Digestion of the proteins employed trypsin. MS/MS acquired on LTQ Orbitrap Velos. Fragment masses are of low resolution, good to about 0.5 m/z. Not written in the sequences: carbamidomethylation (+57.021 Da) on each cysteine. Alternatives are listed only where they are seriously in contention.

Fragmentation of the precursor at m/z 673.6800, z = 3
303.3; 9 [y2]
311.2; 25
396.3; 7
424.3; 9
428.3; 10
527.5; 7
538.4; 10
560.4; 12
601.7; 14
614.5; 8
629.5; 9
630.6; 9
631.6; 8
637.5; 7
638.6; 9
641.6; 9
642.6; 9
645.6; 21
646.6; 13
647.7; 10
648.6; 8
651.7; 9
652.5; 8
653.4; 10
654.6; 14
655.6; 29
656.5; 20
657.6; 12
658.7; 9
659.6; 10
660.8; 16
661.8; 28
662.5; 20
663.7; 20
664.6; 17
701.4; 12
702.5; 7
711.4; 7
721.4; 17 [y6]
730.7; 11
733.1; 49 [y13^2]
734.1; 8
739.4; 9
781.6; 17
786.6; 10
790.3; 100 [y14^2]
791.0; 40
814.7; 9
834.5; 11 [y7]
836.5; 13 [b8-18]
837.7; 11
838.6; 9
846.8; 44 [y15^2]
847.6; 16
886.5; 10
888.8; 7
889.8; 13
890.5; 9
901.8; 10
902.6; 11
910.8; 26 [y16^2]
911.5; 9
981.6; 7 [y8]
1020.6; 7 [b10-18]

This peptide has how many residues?
Length: 18 residues.

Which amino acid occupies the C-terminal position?
R, that is, arginine.

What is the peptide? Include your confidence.
QAQINGLEIAFLSDSEKR
How sure: 0.90
Lower-ranked matches: n/a

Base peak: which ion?
Assignment for m/z 790.3: y14^2, i.e. the last 14 residues (NGLEIAFLSDSEKR), charge 2+.